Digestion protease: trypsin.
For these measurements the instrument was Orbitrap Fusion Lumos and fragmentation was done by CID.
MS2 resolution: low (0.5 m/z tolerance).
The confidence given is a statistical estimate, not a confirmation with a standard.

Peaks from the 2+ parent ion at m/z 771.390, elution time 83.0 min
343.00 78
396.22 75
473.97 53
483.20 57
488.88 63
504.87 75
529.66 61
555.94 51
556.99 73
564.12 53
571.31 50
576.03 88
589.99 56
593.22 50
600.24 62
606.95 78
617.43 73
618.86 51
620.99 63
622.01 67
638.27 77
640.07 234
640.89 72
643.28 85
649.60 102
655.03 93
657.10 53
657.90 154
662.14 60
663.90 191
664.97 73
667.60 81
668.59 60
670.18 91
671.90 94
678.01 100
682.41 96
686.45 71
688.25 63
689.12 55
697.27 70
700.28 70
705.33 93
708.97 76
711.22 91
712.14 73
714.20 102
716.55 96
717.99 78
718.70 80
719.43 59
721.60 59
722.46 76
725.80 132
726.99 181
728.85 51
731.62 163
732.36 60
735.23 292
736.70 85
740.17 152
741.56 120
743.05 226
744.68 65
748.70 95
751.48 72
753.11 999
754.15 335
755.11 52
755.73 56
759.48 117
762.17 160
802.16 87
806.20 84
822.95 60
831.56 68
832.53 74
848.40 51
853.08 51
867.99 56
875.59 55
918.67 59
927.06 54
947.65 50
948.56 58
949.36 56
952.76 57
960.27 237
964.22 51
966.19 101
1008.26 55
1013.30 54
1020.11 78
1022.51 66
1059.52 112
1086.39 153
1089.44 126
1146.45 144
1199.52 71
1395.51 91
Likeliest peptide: NEVIHFLLSNC[+125.0477]K
Reliability: strong, 90%
Runners-up: n/a
Modified residues: N-ethylmaleimide on C11
Calculated monoisotopic mass: 1540.7708 Da
Explained intensity: 12%
Neutral mass: 1540.765 Da
Stretches of unproven order: S9-C11
Fragment matches: precursor-H2O²⁺ at 762.17, y8 at 1086.39, b6 at 740.17, y10²⁺ at 649.60, y11²⁺ at 714.20, b8 at 966.19, b11 at 1395.51, y4 or b5-NH3 at 576.03, y6 at 802.16, b3 at 343.00, y9 at 1199.52, b5 at 593.22